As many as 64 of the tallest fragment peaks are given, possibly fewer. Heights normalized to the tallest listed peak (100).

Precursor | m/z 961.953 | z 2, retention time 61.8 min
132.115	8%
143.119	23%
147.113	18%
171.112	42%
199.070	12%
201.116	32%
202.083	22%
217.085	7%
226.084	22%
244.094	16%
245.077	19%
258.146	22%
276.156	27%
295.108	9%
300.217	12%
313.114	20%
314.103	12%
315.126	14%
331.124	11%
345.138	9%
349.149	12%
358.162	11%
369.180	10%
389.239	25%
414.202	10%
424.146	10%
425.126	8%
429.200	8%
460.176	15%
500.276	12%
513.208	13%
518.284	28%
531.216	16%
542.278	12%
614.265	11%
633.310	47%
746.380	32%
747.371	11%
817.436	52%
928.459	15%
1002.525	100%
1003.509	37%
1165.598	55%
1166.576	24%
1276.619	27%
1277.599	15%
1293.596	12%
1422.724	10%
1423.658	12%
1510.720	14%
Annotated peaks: y1 +K 147.113 | y2 +E 276.156 | y3 +I 389.239 | y4 +E 518.284 | y5 +D 633.310 | y6 +L 746.380 | y7 +A 817.436 | y9 +GQ 1002.525 | b2 +VA 171.112 | b4 +EN 414.202 | y2-H2O 258.146 | y4-H2O 500.276 | y8-NH3 928.459 | y11-NH3 1276.619 | a2 143.119 | internal NS 202.083 | internal EN-H2O 226.084 | internal EN 244.094 | internal DE 245.077 | internal ENS-H2O 313.114 | internal ENS 331.124 | internal QYG 349.149 | internal LDE 358.162 | internal ALDE 429.200
Candidate: VAENSEQYGQALDEIEK - 0.99
Modified residues: none
Calculated monoisotopic mass: 1921.8905 Da
Taxon: Streptococcus pneumoniae
Observed mass: 1921.891 Da

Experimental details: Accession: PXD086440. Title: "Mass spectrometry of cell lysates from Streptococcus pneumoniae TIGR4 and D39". The study covers Streptococcus pneumoniae TIGR4 and Streptococcus pneumoniae D39. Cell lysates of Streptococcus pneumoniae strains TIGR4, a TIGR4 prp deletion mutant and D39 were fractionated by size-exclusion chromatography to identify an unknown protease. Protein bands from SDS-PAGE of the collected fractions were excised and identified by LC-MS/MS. Digestion: trypsin. Mass spectrometer: Q Exactive HF.